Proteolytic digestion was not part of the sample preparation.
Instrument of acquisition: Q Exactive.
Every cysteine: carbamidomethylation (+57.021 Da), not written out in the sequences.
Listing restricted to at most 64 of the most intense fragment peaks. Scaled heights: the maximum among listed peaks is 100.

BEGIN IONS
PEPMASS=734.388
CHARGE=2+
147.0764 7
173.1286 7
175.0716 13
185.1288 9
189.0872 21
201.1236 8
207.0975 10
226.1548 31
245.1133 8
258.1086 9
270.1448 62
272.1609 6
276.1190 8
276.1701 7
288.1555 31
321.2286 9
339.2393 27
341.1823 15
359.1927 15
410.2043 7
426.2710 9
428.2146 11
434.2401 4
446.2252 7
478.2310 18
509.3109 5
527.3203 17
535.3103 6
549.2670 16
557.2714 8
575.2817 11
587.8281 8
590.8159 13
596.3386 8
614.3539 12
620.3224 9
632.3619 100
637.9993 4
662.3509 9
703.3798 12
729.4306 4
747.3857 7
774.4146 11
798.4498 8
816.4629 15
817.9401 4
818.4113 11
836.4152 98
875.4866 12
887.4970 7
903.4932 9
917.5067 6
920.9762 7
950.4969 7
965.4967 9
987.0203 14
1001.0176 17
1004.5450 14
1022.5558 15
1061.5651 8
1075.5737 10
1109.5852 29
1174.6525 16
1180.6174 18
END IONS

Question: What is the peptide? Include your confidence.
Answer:
1. SSIASFKDPKISTS: 0.99

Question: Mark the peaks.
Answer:
ion	m/z
a2	147.0764
SI-CO internal	173.1286
b2	175.0716
IA internal	185.1288
y2-H2O	189.0872
SI internal	201.1236
y2	207.0975
PK internal	226.1548
b3-H2O	270.1448
SIA internal	272.1609
y3-H2O	276.1190
FK internal	276.1701
b3	288.1555
PKI internal	339.2393
b4-H2O	341.1823
b4	359.1927
PKIS internal	426.2710
b5-H2O	428.2146
ASFK internal	434.2401
b5	446.2252
SFKD internal	478.2310
PKIST internal	527.3203
y5	535.3103
b6-H2O	575.2817
b11^2	587.8281
y11^2	590.8159
y6-H2O	614.3539
y6	632.3619
b7-H2O	703.3798
y7	747.3857
b8-H2O	818.4113
b8	836.4152
y8	875.4866
y9-H2O	1004.5450
y9	1022.5558
b10	1061.5651
y10	1109.5852
b11	1174.6525
y11	1180.6174

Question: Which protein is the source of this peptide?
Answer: Plastin-2 (Lcp1, Q61233, Mus musculus), residues 536 to 549.

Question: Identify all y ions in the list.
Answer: y2, y5, y6, y7, y8, y9, y10 and y11.

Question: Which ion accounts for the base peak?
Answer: m/z 632.3619, ion y6, the last 6 residues (PKISTS), charge 1+.

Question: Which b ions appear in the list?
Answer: b2, b3, b4, b5, b8, b10 and b11.